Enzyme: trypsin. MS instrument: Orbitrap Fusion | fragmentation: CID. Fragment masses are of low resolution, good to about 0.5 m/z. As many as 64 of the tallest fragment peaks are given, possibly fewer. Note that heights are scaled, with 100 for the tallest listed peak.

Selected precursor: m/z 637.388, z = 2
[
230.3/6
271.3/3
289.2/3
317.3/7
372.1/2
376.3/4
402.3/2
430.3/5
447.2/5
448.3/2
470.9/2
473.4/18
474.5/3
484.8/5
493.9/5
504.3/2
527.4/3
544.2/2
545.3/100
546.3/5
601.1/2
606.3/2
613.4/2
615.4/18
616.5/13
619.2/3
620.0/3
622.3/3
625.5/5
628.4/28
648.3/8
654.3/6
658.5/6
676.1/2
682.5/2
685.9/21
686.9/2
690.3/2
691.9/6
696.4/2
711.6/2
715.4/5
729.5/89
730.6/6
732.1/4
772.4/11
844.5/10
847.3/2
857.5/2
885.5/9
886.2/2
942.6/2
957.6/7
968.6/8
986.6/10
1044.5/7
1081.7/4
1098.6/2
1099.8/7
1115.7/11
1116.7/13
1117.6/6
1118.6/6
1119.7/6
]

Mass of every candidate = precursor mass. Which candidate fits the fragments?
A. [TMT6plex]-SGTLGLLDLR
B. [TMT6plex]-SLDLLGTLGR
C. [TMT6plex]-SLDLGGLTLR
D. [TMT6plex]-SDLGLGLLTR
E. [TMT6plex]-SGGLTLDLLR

It is C, [TMT6plex]-SLDLGGLTLR. Matched b and y fragment ions: 5 for A, 9 for B, 13 for C, 8 for D and 6 for E.

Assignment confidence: 0.99
Fragment matches:
* 545.3 = b3
* 729.5 = y7
* 628.4 = parent-H2O++
* 772.4 = b6
* 986.6 = b8
* 844.5 = y8
* 885.5 = b7
* 968.6 = b8-H2O
* 957.6 = y9
* 317.3 = b1
* 658.5 = b4
* 730.6 = y7 isotope
* 546.3 = b3 isotope
* 430.3 = b2
* 715.4 = b5
* 1081.7 = b9-H2O
* 527.4 = b3-H2O
* 289.2 = a1
* 857.5 = a7
* 402.3 = a2
* 711.6 = y7-H2O